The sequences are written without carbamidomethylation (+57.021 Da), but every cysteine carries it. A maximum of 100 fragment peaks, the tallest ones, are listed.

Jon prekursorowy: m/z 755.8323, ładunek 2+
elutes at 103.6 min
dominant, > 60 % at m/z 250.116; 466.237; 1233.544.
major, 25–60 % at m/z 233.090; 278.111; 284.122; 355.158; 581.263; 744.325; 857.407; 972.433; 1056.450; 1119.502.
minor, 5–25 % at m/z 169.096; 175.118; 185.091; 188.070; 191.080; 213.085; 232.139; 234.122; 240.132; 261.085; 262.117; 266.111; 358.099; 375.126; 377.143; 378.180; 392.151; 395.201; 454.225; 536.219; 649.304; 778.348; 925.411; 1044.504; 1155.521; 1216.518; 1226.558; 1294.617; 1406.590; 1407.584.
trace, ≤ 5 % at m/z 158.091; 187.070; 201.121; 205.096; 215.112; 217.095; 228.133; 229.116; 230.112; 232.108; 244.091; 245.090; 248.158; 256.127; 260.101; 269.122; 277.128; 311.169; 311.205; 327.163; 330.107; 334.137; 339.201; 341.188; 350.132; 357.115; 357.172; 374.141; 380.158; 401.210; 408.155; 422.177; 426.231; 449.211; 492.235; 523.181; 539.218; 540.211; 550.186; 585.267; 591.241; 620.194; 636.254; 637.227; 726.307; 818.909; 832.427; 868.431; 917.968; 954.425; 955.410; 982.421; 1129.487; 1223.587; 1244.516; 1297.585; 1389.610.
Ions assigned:
175.118: y1
232.139: y2
395.201: y3
466.237: y4
581.263: y5
744.325: y6
857.407: y7
972.433: y8
1119.502: y9
1233.544: y10
278.111: b2
392.151: b3
539.218: b4
158.091: y1-NH3
215.112: y2-NH3
449.211: y4-NH3
954.425: y8-H2O
955.410: y8-NH3
1216.518: y10-NH3
260.101: b2-H2O
261.085: b2-NH3
374.141: b3-H2O
375.126: b3-NH3
637.227: b5-NH3
250.116: a2
187.070: int(DA)
201.121: int(DL-CO)
229.116: int(DL)
234.122: int(NF-CO)
262.117: int(NF)
350.132: int(YDA)
377.143: int(NFD)
Interpretation: NYNFDLYDAYGR
Confidence in the match: 0.99
Molecular formula: C69H91N17O22
Share of listed intensity explained: 58%
Likely also present: DPAAVM(ox)FEINACR (2+), giving b2 213.085, b3 284.122, b4 355.158, b5 454.225, y8 1056.450, y9 1155.521, y10 1226.558, y11 1297.585

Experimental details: The sample was digested using trypsin. Mass spectrometer: Q Exactive. Fragmentation method: HCD.